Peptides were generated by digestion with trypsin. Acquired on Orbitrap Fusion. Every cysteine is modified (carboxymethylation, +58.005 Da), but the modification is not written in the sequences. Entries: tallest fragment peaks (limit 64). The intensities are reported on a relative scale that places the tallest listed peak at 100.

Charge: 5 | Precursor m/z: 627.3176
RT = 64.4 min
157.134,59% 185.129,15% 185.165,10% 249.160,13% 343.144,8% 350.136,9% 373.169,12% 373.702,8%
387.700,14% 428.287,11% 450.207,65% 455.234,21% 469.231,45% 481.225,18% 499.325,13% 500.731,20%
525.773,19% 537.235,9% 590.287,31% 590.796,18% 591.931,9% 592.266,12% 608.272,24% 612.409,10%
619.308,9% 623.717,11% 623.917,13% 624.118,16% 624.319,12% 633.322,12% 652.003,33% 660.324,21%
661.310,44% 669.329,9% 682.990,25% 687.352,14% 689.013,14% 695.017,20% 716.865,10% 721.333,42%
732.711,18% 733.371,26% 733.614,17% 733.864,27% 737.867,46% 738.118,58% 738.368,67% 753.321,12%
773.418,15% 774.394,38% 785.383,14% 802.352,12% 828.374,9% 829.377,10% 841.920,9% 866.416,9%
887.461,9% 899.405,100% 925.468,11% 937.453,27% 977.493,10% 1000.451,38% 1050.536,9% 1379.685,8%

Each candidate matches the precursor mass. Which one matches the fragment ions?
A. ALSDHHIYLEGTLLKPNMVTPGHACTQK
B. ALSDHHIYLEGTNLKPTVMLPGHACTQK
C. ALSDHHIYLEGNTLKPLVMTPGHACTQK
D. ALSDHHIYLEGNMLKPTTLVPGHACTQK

Best fit: A
Totals of matched b and y ions: 25 for A, 20 for B, 21 for C and 19 for D.

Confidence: high, 99%
Assignments: 899.405 [y8]; 450.207 [y8^2]; 157.134 [a2]; 469.231 [b8^2]; 661.310 [b6]; 721.333 [y13^2]; 1000.451 [y9]; 774.394 [b7]; 652.003 [y18^3]; 937.453 [b8]; 608.272 [y5]; 660.324 [b12-H2O^2]; 695.017 [y19^3]; 500.731 [y9^2]; 525.773 [b9^2]; 481.225 [y13^3]; 732.711 [y20^3]; 624.118 [p-NH3^5 M+1]; 185.129 [b2]; 387.700 [b7^2]; 785.383 [y14^2]; 623.917 [p-NH3^5]; 802.352 [y7]; 624.319 [p-NH3^5 M+2]; 373.169 [y6^2]; 623.717 [p-H2O^5]; 716.865 [b13-H2O^2]; 977.493 [y18^2]; 669.329 [b12^2]; 1050.536 [b9]; 841.920 [y15^2]; 537.235 [y4]; 343.144 [int PNM]